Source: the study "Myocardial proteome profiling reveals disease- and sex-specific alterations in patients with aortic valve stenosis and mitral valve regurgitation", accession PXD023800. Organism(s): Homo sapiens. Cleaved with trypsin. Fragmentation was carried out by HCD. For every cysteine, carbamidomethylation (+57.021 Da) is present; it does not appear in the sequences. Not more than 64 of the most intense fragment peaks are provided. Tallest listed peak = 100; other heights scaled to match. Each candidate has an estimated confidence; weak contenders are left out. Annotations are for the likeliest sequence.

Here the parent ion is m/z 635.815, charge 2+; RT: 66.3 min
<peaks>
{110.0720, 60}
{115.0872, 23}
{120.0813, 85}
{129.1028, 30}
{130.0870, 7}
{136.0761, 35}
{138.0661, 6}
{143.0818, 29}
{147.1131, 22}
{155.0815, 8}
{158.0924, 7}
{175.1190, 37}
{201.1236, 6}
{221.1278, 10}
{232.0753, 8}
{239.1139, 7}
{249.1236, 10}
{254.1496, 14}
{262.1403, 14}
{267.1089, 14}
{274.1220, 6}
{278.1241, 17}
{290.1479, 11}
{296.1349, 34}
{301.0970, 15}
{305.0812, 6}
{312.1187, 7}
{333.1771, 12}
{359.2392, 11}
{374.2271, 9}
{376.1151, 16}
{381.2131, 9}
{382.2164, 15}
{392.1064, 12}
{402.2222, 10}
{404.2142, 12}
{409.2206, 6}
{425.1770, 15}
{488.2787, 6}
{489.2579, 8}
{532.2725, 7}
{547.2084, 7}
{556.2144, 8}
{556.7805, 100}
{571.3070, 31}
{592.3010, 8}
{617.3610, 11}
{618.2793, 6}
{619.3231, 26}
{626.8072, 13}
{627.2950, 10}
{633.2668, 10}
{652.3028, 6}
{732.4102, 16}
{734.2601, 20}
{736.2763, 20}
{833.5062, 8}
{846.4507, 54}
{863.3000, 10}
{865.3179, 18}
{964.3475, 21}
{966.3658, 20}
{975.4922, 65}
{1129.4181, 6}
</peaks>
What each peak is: 175.1190 -> y1 +R, 359.2392 -> y3 +AI, 488.2787 -> y4 +E, 619.3231 -> y5 +M, 732.4102 -> y6 +L, 846.4507 -> y7 +N, 975.4922 -> y8 +E, 556.7805 -> y9++ +H, 592.3010 -> y10++ +A, 296.1349 -> b3 +SAH, 425.1770 -> b4 +E, 652.3028 -> b6 +NL, 158.0924 -> y1-NH3, 278.1241 -> b3-H2O, 626.8072 -> parent-H2O++, 627.2950 -> parent-NH3++, 239.1139 -> internal-HE-CO, 267.1089 -> internal-HE, 110.0720 -> Imm-H
Candidate: SAHENLMEAIR
Match probability: 0.99
PTMs: none
Share of listed intensity explained: 43%
Bond coverage: 9 of 10
Protein: Leiomodin-2 (LMOD2, Q6P5Q4)
Location: 520-530
Neutral mass: 1269.615 Da